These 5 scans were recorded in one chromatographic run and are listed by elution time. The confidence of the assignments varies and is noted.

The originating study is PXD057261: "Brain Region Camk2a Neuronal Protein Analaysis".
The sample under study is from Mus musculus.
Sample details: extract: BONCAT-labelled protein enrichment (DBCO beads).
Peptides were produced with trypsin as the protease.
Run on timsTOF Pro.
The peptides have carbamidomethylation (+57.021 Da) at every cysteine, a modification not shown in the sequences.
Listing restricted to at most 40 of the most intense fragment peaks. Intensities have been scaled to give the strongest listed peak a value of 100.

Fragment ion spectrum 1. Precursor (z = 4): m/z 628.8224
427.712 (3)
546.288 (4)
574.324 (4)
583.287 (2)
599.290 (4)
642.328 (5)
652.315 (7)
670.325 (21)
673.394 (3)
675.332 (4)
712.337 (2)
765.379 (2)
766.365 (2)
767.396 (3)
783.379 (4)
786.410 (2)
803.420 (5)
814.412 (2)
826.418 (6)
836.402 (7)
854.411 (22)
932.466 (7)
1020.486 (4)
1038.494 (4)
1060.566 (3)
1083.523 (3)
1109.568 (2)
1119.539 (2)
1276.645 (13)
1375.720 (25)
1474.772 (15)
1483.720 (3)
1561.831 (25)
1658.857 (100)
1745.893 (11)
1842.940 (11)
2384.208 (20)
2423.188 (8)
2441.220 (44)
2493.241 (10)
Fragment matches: y4 546.29; y5 675.33; y6 803.42; y7 932.47; y8 1060.57; y10 1276.65; y11 1375.72; y12 1474.77; y14 1658.86; y15 1745.89; y16 1842.94; y22 2384.21; y23 2441.22; y23^3 814.41; b7 583.29; b8 670.33; b10 854.41; b10^2 427.71; b12 1038.49; y23-H2O 2423.19; b8-H2O 652.32; b10-H2O 836.40; b12-H2O 1020.49; a8 642.33; a10 826.42
Ranked matches:
1. AGGGRPSSPSPSVVSEKEKEELER 0.99
Calculated monoisotopic mass: 2511.2565 Da
Intensity explained: 83%
Backbone bonds with an ion: 14 of 23
Organism: Mus musculus
Measured neutral mass: 2511.260 Da

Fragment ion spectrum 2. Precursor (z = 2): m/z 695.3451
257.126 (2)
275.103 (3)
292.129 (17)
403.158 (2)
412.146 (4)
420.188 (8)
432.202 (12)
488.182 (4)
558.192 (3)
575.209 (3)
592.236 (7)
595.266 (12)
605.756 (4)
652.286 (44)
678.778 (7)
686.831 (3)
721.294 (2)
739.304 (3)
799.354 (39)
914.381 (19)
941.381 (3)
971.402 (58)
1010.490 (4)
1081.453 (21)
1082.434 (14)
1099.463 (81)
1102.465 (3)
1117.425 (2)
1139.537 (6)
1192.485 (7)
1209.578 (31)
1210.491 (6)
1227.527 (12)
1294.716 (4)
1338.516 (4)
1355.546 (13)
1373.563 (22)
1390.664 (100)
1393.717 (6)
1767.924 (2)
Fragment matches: y9 1010.49; y10 1139.54; prec-NH3^2 686.83
Ranked matches:
1. HLESSGQTDIFR 0.60
Measured neutral mass: 1388.676 Da
Probable co-eluting peptide: YQQGDFGYCPR (2+, m/z 695.79): b2 292.13; b3 420.19; y3 432.20; b5 592.24; y4 595.27; y5 652.29; b6 739.30; y6 799.35; y7 914.38; y8 971.40; y9 1099.46; y10 1227.53

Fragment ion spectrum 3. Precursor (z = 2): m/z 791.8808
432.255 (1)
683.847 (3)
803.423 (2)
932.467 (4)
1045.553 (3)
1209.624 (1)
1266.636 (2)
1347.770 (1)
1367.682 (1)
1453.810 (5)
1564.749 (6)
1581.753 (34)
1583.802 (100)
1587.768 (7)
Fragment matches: y3 432.26; y6 803.42; y7 932.47; y8 1045.55; y11^2 683.85
Ranked matches:
1. ESTGYLEELEKER 0.90
Calculated monoisotopic mass: 1581.7522 Da
Intensity explained: 7%
Backbone bonds with an ion: 5 of 12
Organism: Mus musculus
Measured neutral mass: 1581.747 Da

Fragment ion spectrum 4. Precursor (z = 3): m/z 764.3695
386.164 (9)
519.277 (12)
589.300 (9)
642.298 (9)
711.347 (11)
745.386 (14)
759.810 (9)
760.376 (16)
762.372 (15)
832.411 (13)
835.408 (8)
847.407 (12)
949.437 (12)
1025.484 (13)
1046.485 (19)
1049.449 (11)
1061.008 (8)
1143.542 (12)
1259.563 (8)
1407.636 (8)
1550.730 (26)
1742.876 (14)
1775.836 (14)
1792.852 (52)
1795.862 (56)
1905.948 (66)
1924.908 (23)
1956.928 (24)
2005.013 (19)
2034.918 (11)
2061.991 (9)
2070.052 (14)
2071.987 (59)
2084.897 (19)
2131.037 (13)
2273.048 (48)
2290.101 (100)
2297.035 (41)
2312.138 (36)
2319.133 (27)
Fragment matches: y5 589.30; y9 1049.45; y11 1259.56; y13 1550.73; y14^2 832.41; y15 1792.85; y16 1905.95; y17 2005.01; b4 386.16; y15-NH3 1775.84
Ranked matches:
1. NGDVIELKYPLNCADPTSER 0.90
Calculated monoisotopic mass: 2290.0900 Da
Intensity explained: 25%
Backbone bonds with an ion: 8 of 19
Organism: Mus musculus
Measured neutral mass: 2290.087 Da

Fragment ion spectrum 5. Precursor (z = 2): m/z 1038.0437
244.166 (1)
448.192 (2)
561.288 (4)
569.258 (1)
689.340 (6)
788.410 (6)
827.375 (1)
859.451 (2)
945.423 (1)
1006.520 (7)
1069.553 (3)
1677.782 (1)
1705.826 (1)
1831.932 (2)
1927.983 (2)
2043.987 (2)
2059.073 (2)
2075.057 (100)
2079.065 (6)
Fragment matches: y2 244.17; y11 1069.55; y18 1927.98; b3 448.19; b4 561.29; b5 689.34; b6 788.41; b7 859.45; b8 1006.52; b17 1831.93; prec 2075.06
Ranked matches:
1. FHYLQVAFPGASDADLVPK 0.90
Calculated monoisotopic mass: 2074.0524 Da
Intensity explained: 90%
Backbone bonds with an ion: 8 of 18
Organism: Mus musculus
Measured neutral mass: 2074.073 Da